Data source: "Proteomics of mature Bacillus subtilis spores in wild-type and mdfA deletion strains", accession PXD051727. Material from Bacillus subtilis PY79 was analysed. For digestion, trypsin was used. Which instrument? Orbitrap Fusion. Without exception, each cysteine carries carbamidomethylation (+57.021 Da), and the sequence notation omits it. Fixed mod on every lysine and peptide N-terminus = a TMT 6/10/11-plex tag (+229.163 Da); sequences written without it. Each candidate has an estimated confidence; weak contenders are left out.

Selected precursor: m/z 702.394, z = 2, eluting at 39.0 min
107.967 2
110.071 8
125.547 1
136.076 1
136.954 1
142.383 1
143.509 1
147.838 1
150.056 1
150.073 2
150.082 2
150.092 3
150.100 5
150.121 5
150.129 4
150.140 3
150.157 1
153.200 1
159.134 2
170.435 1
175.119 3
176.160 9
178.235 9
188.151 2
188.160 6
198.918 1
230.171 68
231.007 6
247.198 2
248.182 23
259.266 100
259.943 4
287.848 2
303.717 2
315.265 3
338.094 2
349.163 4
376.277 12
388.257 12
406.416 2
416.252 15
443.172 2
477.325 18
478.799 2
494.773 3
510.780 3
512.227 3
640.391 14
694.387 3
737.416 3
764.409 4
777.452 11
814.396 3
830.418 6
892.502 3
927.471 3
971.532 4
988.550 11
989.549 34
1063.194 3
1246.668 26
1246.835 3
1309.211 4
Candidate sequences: {"WPNHYTK": 0.95}
Mods: only the fixed ones | Chemical formula: C61[13C]8H100N14[15N]2O15 | Theoretical neutral mass: 1402.7763 Da | Explained intensity: 38% | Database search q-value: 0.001 | Protein match: Spore coat protein I (cotI, O34656) | Residues: 169-175 | Protein's organism: Bacillus subtilis | Residues whose order the peaks leave open: P2-N3
Peaks accounted for:
- 110.07: imm H
- 136.08: imm Y
- 230.17: cleaved tag
- 349.16: int(PNH)
- 376.28: y1
- 388.26: a1
- 416.25: b1
- 477.33: y2
- 494.77: y6++
- 512.23: int(PNHY)
- 640.39: y3
- 764.41: b4
- 777.45: y4
- 927.47: b5
- 971.53: y6-NH3
- 988.55: y6